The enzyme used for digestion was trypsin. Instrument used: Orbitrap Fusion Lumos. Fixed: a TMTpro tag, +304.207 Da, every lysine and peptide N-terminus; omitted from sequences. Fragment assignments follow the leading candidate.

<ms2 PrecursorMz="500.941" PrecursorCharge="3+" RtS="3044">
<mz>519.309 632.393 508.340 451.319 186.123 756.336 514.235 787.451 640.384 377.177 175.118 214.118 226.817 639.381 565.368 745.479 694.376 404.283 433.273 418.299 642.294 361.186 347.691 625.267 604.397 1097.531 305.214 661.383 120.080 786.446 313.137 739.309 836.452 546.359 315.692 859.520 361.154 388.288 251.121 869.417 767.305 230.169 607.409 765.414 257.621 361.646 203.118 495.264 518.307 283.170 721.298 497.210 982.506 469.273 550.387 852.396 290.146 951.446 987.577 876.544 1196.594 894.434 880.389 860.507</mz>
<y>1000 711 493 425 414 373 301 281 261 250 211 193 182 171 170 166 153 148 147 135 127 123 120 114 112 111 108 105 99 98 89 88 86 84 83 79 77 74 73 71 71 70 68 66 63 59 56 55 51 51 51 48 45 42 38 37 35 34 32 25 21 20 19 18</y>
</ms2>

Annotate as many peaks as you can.
175.12 is y1, 257.62 is y4^2, 290.15 is y2, 305.21 is intact tag, 313.14 is y5-NH3^2, 377.18 is y3, 404.28 is b1, 469.27 is internal LLNQ, 495.26 is parent-NH3^3, 497.21 is y4-NH3, 514.24 is y4, 519.31 is b2, 604.40 is a3, 625.27 is y5-NH3, 632.39 is b3, 642.29 is y5, 739.31 is y6-NH3, 745.48 is b4, 756.34 is y6, 852.40 is y7-NH3, 859.52 is b5, 869.42 is y7, 982.51 is y8, 987.58 is b6, 1097.53 is y9

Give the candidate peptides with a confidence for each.
VDLLNQHSN(deam)R
Posterior probability: 0.99

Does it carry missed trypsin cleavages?
None present.

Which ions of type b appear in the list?
b1, b2, b3, b4, b5 and b6.

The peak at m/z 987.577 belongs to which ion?
The signal at m/z 987.577 corresponds to b6, namely the first 6 residues (VDLLNQ), charge 1+.

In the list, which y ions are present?
y1, y2, y3, y4, y5, y6, y7, y8 and y9.